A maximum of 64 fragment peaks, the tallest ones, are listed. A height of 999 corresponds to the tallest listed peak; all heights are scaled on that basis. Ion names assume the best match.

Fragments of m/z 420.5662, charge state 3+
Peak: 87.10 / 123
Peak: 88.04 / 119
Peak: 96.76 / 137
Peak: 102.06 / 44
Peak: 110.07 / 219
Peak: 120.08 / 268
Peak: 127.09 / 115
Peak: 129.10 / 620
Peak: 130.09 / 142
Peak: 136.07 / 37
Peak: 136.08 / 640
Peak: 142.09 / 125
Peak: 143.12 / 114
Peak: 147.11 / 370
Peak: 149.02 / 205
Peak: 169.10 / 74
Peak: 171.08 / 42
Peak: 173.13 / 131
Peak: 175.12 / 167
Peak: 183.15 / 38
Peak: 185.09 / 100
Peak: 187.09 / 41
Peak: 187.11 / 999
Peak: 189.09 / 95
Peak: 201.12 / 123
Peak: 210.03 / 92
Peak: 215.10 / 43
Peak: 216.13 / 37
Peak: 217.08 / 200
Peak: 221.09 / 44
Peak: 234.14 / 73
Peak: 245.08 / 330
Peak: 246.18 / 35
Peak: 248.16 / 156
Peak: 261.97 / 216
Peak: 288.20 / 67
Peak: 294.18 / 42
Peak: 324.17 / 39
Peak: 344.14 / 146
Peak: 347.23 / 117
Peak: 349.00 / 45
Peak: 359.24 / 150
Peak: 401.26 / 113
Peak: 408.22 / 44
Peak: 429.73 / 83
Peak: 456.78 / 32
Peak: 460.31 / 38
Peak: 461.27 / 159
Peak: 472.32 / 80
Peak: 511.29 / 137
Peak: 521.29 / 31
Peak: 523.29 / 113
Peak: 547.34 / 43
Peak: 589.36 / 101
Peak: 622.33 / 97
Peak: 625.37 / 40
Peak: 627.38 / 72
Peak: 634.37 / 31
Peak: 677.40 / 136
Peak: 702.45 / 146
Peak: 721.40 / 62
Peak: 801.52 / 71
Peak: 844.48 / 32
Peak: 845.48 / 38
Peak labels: a1 at 88.04, Imm-E at 102.06, y1-18 at 129.10, y1-17 at 130.09, y1 at 147.11, a2 at 187.11, b2 at 215.10, y2-18 at 216.13, y2 at 234.14, internal-VDE at 344.14, y3 at 347.23, y8^2 at 401.26, y9-18^2 at 456.78, y5 at 461.27, y10^2 at 523.29, y6 at 589.36, y7 at 702.45, y8 at 801.52
Best match: DVDEVIKGGLSK
Confidence: confident, 99%
Molecular formula: C54H94N14O20; Calculated monoisotopic mass: 1258.6769 Da; Backbone bonds with an ion: 8 of 11; Protein match: Large ribosomal subunit protein P2 (TRIADDRAFT_37976, B3S1V3); Position in protein: 50-61; Order not shown by the fragments: D1-V2, D3-E4

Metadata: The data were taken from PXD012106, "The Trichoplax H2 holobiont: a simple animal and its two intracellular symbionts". Source species: Trichoplax sp. H2. Recorded for this sample: material: whole animals. Proteins were digested with trypsin. For these measurements the instrument was Q Exactive and fragmentation was done by HCD.